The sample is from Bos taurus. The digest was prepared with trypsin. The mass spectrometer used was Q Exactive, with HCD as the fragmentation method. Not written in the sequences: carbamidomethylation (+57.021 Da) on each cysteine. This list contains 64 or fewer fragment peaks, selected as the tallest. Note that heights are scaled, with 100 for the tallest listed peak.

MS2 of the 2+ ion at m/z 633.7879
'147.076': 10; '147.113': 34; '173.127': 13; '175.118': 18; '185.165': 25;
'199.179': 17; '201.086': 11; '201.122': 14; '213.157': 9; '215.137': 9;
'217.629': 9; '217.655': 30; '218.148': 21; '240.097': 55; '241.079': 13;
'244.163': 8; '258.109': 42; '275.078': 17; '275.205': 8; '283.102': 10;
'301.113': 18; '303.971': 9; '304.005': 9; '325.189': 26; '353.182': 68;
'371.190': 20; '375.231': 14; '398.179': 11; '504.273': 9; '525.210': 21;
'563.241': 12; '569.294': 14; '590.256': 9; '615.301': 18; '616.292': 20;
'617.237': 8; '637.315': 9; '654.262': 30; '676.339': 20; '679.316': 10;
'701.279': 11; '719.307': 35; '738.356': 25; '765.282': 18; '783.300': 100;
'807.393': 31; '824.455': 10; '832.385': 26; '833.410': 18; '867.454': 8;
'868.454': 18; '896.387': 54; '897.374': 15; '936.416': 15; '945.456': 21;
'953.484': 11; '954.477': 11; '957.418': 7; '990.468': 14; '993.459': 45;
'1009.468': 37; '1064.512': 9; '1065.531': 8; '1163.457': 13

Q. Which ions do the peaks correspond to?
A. 147.11 [y(1)], 218.15 [y(2)], 525.21 [y(4)], 654.26 [y(5)], 783.30 [y(6)], 896.39 [y(7)], 1009.47 [y(8)], 258.11 [b(2)], 371.19 [b(3)], 201.12 [y(2)-17], 590.26 [y(5)-64], 719.31 [y(6)-64], 765.28 [y(6)-18], 832.39 [y(7)-64], 240.10 [b(2)-18], 241.08 [b(2)-17], 353.18 [b(3)-18]

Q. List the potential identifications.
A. EQLIEECM[+15.9949]AK
Certainty: 99%
Could also be: -

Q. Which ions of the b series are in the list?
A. b2 and b3.

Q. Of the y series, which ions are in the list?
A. y1, y2, y4, y5, y6, y7 and y8.